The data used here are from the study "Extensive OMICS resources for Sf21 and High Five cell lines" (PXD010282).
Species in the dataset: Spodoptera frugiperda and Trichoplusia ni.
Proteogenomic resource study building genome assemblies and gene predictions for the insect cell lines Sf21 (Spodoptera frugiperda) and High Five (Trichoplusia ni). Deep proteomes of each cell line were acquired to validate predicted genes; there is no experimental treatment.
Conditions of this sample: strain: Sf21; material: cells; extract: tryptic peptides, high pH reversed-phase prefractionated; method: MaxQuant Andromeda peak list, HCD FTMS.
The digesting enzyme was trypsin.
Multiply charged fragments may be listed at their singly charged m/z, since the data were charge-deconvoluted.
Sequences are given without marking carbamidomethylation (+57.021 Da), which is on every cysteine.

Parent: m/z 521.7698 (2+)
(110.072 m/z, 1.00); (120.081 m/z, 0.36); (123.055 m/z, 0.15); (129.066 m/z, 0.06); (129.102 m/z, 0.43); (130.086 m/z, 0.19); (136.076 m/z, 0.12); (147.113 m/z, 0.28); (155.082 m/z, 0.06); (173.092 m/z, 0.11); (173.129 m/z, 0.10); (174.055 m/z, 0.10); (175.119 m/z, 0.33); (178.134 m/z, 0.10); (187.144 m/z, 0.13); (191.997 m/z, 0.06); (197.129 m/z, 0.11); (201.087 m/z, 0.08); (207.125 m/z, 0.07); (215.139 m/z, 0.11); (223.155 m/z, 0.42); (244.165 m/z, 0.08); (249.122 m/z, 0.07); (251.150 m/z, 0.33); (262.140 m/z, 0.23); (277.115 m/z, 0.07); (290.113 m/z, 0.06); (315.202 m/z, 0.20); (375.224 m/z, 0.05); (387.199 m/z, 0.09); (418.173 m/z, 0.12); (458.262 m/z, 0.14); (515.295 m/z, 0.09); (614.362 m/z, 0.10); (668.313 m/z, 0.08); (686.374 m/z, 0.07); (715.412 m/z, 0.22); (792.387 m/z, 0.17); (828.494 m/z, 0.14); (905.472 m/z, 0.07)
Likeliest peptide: HLGAAW(diox)IDK
Assignment confidence: 0.85
Intensity explained: 52%
Backbone bonds with an ion: 5 of 8
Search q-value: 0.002
Residues the ladder does not order: G3-W6
Peak labels:
- y1, 147.11
- y2, 262.14
- y3, 375.22
- y7, 792.39
- y8, 905.47
- b2, 251.15
- b6, 668.31
- y1-H2O, 129.10
- y1-NH3, 130.09
- a2, 223.16
- GA internal, 129.07
- AW(diox) internal, 290.11
- GAAW(diox) internal, 418.17
- Imm-H, 110.07